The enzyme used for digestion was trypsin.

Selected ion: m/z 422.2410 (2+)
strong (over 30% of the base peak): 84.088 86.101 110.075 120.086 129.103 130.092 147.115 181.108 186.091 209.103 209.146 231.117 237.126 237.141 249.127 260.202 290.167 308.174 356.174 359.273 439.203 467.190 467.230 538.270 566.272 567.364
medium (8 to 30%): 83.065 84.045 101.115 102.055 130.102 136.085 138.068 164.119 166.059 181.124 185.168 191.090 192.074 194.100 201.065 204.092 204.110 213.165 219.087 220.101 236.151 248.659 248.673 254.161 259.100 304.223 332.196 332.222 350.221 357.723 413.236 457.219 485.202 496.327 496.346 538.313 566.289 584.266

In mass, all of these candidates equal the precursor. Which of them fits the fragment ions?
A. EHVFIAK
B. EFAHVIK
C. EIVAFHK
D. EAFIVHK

B, sequence EFAHVIK. The b and y ion matches total 2 for A, 9 for B, 3 for C and 4 for D.

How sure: very high, 99%
Peak assignments: Imm-E-H2O at 84.045 | a1 at 102.055 | Imm-H at 110.075 | y1-H2O at 129.103 | y1-NH3 at 130.092 | y1 at 147.115 | y4++ at 248.659 | a2 at 249.127 | b2-H2O at 259.100 | y2 at 260.202 | int AHV at 308.174 | int HVI at 350.221 | int FAH at 356.174 | y6++ at 357.723 | y3 at 359.273 | precursor-H2O++ at 413.236 | a4 at 457.219 | b4-H2O at 467.190 | b4 at 485.202 | y4 at 496.327 | b5-H2O at 566.272 | y5 at 567.364 | b5 at 584.266